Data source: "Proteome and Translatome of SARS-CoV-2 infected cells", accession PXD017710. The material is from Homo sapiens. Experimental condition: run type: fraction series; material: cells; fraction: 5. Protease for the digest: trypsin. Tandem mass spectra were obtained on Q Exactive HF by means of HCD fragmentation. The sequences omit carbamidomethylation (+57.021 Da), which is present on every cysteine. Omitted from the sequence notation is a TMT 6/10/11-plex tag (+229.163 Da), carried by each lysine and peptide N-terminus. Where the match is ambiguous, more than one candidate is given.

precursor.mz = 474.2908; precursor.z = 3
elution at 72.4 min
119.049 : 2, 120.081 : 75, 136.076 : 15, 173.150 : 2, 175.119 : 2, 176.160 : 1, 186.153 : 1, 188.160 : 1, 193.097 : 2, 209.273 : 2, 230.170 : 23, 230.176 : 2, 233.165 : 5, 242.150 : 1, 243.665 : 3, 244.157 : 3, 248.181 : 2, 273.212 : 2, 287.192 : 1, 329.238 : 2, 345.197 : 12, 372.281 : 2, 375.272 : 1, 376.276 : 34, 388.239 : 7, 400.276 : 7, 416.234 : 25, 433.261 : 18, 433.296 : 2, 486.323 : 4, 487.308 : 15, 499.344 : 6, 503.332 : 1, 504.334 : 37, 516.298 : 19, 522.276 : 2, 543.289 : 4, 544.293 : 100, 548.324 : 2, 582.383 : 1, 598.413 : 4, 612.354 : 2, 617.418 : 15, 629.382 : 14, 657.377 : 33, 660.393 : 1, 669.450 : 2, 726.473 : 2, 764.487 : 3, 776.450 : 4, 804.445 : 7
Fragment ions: y1 +K (376.276) | y2 +Q (504.334) | y3 +I (617.418) | y4 +F (764.487) | b1 +D (345.197) | b2 +A (416.234) | b3 +Q (544.293) | b4 +I (657.377) | b5 +F (804.445) | y2-H2O (486.323) | y2-NH3 (487.308) | y2-NH3 2+ (244.157) | a2 (388.239) | a3 (516.298) | a4 (629.382) | a5 (776.450) | internal QI (242.150) | F immonium (120.081) | cleaved tag (230.170)
Sequence: DAQIFIQK
Match probability: 0.50
Alternatives: DAQLFIQK, probability 0.50
These differ only by I and L, which have the same mass.